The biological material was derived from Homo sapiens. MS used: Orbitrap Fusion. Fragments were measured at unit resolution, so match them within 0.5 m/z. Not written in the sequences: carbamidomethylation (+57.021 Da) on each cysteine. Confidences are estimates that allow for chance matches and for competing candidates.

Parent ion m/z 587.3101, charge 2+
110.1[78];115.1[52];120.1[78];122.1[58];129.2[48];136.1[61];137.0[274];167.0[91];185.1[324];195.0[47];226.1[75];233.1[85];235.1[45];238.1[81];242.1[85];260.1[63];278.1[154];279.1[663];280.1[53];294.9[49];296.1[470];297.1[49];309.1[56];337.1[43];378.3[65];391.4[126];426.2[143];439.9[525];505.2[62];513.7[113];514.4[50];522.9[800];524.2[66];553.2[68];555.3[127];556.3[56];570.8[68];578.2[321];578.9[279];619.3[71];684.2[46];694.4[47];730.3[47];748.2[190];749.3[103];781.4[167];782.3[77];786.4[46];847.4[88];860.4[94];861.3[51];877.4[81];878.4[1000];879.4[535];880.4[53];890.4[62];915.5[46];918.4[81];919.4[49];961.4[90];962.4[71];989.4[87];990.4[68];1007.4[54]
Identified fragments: 167.0 [y1-H2O]; 185.1 [y1]; 238.1 [y2-H2O]; 278.1 [b2-H2O]; 279.1 [b2-NH3]; 296.1 [b2]; 309.1 [y3-H2O]; 391.4 [y7²⁺]; 426.2 [y4]; 439.9 [y8²⁺]; 522.9 [y9²⁺]; 555.3 [y5]; 556.3 [y5 M+1]; 578.2 [p-H2O²⁺]; 619.3 [b5]; 684.2 [y6]; 730.3 [b6-H2O]; 748.2 [b6]; 749.3 [b6 M+1]; 781.4 [y7]; 782.3 [y7 M+1]; 847.4 [b7]; 860.4 [y8-H2O]; 878.4 [y8]; 879.4 [y8 M+1]; 890.4 [a8]; 918.4 [b8]; 919.4 [b8 M+1]; 961.4 [a9]; 989.4 [b9]; 990.4 [b9 M+1]
Proposed peptides: {"ER(+10.01)PPEEVAAR(+10.01)": 0.99}
Modifications: a heavy SILAC label on R2 and a heavy SILAC label on R10; Error: +0.3 ppm; Intensity explained: 73%; Cleavages seen: 9 of 9; Neutral mass: 1172.606 Da